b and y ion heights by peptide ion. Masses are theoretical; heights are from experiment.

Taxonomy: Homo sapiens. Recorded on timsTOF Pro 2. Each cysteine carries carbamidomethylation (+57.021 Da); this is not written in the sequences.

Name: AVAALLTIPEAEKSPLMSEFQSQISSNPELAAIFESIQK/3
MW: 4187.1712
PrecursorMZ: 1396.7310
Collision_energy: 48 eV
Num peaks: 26
275.171 100 y2
388.255 50 y3
475.287 55 y4
539.355 64 b6
604.330 67 y5
640.403 86 b7
751.398 73 y6
753.487 96 b8
864.483 42 y7
935.520 60 y8
981.513 48 y18^2+
1006.557 53 y9
1050.058 73 b20^2+
1050.619 52 b11
1157.604 90 b22^2+
1179.662 26 b12
1221.633 81 b23^2+
1248.683 45 y11
1278.175 81 b24^2+
1345.736 30 y12
1394.789 18 b14
1397.702 46 y25^2+
1422.228 58 b27^2+
1546.811 86 y14
1633.843 27 y15
1669.827 9 y30^2+

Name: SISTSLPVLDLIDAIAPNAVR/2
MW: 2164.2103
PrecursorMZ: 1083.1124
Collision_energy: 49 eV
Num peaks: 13
345.224 57 y3
476.235 43 b5
556.320 62 y5
589.319 28 b6
627.357 63 y6
740.441 37 y7
785.440 100 b8
898.524 39 b9
926.505 8 y9
1126.635 38 b11
1380.785 67 y13
1425.784 17 b14
1538.868 30 b15

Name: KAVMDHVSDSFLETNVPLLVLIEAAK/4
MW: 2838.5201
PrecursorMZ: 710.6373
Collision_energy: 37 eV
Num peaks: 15
531.314 51 y5
533.847 55 y10^2+
535.750 56 b10^2+
609.285 50 b11^2+
640.403 41 y12^2+
644.398 38 y6
665.827 100 b12^2+
682.334 70 b6
730.348 29 b13^2+
743.466 19 y7
856.550 32 y8
992.496 59 b18^2+
1066.687 46 y10
1070.494 22 b10
1330.646 5 b12

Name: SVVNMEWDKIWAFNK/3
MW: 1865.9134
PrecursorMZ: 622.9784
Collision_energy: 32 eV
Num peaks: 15
261.156 26 y2
408.224 23 y3
479.261 10 y4
531.260 27 b5
604.317 46 y9^2+
665.341 53 y5
668.838 71 y10^2+
730.356 30 b12^2+
734.358 43 y11^2+
778.425 18 y6
791.380 43 y12^2+
840.914 100 y13^2+
906.520 19 y7
1021.547 23 y8
1207.626 30 y9

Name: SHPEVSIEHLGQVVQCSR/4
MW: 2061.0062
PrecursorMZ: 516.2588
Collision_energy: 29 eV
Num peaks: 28
225.098 17 b2
262.151 20 y2
325.158 20 y5^2+
422.182 32 y3
451.194 10 b4
467.232 7 y8^2+
508.743 27 b9^2+
550.240 100 y4
550.262 8 b5
565.285 15 b10^2+
593.796 19 b11^2+
637.294 20 b6
649.309 26 y5
656.825 17 y11^2+
657.826 80 b12^2+
707.360 22 b13^2+
748.377 8 y6
750.378 10 b7
756.883 15 y13^2+
756.894 10 b14^2+
820.923 28 b15^2+
870.939 27 y15^2+
879.421 9 b8
933.457 15 y8
1016.480 8 b9
1046.541 8 y9
1129.564 4 b10
1314.644 3 b12

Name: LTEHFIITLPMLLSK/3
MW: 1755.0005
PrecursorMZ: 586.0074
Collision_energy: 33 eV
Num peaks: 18
344.707 37 y6^2+
347.229 21 y3
371.200 38 b6^2+
460.313 29 y4
478.266 23 b8^2+
481.241 34 b4
534.808 30 b9^2+
591.353 16 y5
628.309 42 b5
688.406 100 y6
706.920 22 y12^2+
741.393 63 b6
801.490 20 y7
854.477 29 b7
902.538 40 y8
955.525 37 b8
1015.622 25 y9
1068.609 13 b9

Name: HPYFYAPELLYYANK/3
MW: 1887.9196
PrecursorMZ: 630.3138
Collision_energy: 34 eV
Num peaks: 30
235.119 16 b2
261.156 13 y2
329.663 5 y5^2+
332.193 28 y3
386.205 3 y6^2+
390.179 5 b6^2+
398.182 9 b3
438.706 7 b7^2+
442.747 1 y7^2+
495.256 48 y4
503.227 2 b8^2+
545.251 35 b4
555.795 28 y9^2+
559.769 9 b9^2+
591.314 2 y10^2+
616.311 2 b10^2+
658.320 100 y5
708.314 42 b5
771.404 71 y6
779.351 100 b6
779.374 5 b12^2+
876.404 1 b7
884.488 30 y7
1005.446 62 b8
1013.530 15 y8
1110.583 19 y9
1118.531 11 b9
1181.620 1 y10
1231.615 6 b10
1394.678 2 b11